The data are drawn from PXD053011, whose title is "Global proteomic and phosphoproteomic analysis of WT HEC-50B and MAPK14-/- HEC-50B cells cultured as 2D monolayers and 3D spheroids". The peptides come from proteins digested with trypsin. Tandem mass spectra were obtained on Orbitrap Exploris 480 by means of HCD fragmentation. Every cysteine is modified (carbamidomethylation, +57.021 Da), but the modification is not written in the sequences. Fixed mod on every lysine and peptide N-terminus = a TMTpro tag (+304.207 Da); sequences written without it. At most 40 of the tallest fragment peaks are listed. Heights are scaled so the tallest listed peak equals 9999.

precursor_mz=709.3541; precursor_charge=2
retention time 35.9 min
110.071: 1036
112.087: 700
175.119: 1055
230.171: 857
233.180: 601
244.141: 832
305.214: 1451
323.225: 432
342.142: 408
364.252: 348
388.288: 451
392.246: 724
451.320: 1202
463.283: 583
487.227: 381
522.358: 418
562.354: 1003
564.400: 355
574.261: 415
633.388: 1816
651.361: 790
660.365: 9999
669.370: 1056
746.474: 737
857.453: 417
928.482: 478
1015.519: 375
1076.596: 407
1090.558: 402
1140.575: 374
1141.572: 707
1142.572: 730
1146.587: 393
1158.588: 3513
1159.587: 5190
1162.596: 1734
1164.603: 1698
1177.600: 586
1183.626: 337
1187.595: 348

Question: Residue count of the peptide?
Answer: Residue count: 11.

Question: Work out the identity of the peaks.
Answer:
112.087: immonium R-NH3
175.119: y1
244.141: y2-H3PO4
305.214: cleaved tag
364.252: a1
392.246: b1
463.283: b2
487.227: y5-H3PO4
562.354: b3
574.261: y6-H3PO4
633.388: b4
660.365: precursor-H3PO4++
746.474: b5
857.453: y9-H3PO4
928.482: y10-H3PO4
1076.596: b9

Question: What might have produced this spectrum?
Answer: SAVAISGADS(+79.97)R
Estimated confidence: very strong

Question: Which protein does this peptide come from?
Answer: E3 ubiquitin-protein ligase HUWE1 (HUWE1, Q7Z6Z7), residues 2931 to 2941.

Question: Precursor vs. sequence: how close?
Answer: Error +0.1 ppm vs. calculated m/z 709.3540.

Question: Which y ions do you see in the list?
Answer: y1.